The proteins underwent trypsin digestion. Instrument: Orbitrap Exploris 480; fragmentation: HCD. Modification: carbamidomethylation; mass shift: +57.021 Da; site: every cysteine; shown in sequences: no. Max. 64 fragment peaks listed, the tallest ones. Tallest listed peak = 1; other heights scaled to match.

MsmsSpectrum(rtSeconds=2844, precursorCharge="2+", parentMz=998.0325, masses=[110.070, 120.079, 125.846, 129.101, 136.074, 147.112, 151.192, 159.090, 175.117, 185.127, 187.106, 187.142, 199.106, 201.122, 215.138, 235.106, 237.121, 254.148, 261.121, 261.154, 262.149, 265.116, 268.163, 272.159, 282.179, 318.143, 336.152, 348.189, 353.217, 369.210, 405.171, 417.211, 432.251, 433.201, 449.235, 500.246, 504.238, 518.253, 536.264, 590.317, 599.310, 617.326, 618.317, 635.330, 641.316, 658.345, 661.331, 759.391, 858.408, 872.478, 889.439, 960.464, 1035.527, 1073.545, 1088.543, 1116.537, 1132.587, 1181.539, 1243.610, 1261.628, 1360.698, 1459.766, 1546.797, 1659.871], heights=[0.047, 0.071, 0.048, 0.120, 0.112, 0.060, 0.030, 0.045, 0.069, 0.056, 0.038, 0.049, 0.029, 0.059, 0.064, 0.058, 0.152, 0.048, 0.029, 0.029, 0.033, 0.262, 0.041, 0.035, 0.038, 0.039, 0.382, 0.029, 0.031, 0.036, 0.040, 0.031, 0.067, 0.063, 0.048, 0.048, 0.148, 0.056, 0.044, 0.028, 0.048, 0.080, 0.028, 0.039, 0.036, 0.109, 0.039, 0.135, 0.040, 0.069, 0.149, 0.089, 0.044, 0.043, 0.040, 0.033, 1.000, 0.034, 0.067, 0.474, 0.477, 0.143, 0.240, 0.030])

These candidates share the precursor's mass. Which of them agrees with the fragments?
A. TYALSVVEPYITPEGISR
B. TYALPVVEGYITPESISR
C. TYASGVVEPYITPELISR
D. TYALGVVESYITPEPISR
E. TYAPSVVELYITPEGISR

A; TYALSVVEPYITPEGISR. The matched b and y ions number 18 for A, 7 for B, 5 for C, 7 for D and 11 for E.

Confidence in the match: very likely
Matched peaks: 1132.587 y10, 1360.698 y12, 1261.628 y11, 336.152 b3, 265.116 b2, 1546.797 y14, 237.121 a2, 1459.766 y13, 759.391 y7, 136.074 immonium Y, 658.345 y6, 617.326 b6-H2O, 872.478 y8, 175.117 y1, 1243.610 y11-H2O, 432.251 y4, 215.138 IT internal, 201.122 LS internal, 235.106 YA internal, 185.127 AL internal, 518.253 b5-H2O, 187.142 IT-CO internal, 254.148 ALS-H2O internal, 449.235 b4, 536.264 b5, 1035.527 y9, 635.330 b6, 318.143 b3-H2O, 187.106 SV internal, 641.316 y6-NH3, 272.159 ALS internal, 262.149 y2, 1659.871 y15, 199.106 TP internal, 348.189 YAL internal, 261.121 PY internal